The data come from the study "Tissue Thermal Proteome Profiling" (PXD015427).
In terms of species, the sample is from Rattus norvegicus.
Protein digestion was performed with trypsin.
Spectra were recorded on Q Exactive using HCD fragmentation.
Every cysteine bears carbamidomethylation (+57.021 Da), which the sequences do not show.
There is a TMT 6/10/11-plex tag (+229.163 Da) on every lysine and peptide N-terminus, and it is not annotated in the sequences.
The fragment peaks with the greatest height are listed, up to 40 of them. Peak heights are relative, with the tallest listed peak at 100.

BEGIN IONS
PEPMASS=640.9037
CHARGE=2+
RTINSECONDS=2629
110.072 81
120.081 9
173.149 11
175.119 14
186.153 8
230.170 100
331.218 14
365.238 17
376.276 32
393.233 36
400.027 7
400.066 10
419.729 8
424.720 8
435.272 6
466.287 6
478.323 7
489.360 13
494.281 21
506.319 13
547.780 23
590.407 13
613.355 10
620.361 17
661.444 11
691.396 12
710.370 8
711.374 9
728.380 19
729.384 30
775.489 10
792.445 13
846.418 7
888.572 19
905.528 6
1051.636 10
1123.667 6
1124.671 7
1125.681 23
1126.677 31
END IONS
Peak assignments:
y1 +K 376.276
y2 +L 489.360
y3 +T 590.407
y4 +A 661.444
y5 +N 775.489
y6 +L 888.572
b1 +Y 393.233
b2 +L 506.319
b3 +N 620.361
b4 +A 691.396
b5 +T 792.445
b6 +L 905.528
a1 365.238
a2 478.323
whole tag 230.170
Match: YLNATLK (0.99)
Mods: only the fixed ones; Elemental formula: C54[13C]8H103N11[15N]2O15; Monoisotopic mass: 1279.7906 Da; Intensity explained: 45%; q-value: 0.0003; From protein: Activating signal cointegrator 1 complex subunit 3 (Ascc3, F1LPQ2); Residues: 230-236; Residues the ladder does not order: none